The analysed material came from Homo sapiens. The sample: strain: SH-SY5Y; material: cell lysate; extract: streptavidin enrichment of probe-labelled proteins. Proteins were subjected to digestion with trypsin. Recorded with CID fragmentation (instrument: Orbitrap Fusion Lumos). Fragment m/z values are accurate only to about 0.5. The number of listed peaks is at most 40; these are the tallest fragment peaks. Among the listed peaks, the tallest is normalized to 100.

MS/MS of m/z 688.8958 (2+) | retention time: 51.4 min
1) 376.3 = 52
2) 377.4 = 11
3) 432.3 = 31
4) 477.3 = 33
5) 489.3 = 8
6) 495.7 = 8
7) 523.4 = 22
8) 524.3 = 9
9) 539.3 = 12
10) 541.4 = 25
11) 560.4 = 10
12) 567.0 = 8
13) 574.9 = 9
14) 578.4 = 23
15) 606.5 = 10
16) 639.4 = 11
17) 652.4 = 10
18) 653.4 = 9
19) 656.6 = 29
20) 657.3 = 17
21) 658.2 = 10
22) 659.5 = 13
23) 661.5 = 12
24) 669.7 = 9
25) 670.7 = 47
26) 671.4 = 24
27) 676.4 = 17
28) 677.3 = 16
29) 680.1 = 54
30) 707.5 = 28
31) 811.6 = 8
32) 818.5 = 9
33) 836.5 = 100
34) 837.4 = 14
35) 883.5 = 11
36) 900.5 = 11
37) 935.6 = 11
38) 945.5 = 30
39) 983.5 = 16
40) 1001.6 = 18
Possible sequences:
1. LLNTVEETTK(tmt) (0.99)
Modified residues: a TMT 6/10/11-plex tag on K10
Calculated monoisotopic mass: 1375.7762 Da
Explained intensity: 57%
Organism: Homo sapiens
Observed mass: 1375.777 Da
Residues whose order the peaks leave open: L1-T4
Fragment ions: 376.3 = y_1, 377.4 = y_1+i, 477.3 = y_2, 523.4 = b_5-H2O, 541.4 = b_5, 567.0 = y_8-H2O²⁺, 578.4 = y_3, 652.4 = b_6-H2O, 680.1 = precursor-H2O²⁺, 707.5 = y_4, 818.5 = y_5-H2O, 836.5 = y_5, 837.4 = y_5+i, 883.5 = b_8-NH3, 900.5 = b_8, 935.6 = y_6, 983.5 = b_9-H2O, 1001.6 = b_9